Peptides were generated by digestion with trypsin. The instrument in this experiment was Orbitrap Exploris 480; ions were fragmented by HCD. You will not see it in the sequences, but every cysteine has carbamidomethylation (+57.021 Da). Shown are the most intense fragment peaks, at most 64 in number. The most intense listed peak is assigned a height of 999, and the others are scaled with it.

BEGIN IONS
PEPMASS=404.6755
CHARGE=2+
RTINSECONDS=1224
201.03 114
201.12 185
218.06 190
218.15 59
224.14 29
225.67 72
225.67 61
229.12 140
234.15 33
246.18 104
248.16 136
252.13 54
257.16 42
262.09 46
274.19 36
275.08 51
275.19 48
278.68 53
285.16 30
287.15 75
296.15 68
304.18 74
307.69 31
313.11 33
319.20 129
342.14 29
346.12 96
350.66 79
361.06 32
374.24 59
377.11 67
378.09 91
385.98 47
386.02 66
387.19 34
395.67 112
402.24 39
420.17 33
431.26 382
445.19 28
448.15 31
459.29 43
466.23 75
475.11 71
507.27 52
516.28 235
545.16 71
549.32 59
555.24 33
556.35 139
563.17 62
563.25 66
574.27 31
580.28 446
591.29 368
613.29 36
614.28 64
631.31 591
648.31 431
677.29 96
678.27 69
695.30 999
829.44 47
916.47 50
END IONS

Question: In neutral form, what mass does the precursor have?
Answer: The neutral mass is 807.336 Da, from (m/z − 1.00728) × 2.

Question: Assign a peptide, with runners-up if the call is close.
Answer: CGCGGAVK - 99%

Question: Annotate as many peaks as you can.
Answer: 218.06: b2, 246.18: y2, 275.08: int(GCG), 285.16: int(GGAV), 296.15: y6^2, 346.12: int(CGGA), 374.24: y4, 378.09: b3, 395.67: precursor-H2O^2, 431.26: y5, 545.16: b6-H2O, 563.17: b6, 574.27: y6-NH3, 591.29: y6, 648.31: y7

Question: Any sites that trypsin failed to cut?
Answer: Zero missed sites.

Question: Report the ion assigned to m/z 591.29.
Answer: m/z 591.29 is assigned as y6, that is, the last 6 residues (CGGAVK), charge 1+.

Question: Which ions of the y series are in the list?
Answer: y2, y4, y5, y6 and y7.

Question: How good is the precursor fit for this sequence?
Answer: The m/z calculates to 404.6756, so the error is -0.4 ppm.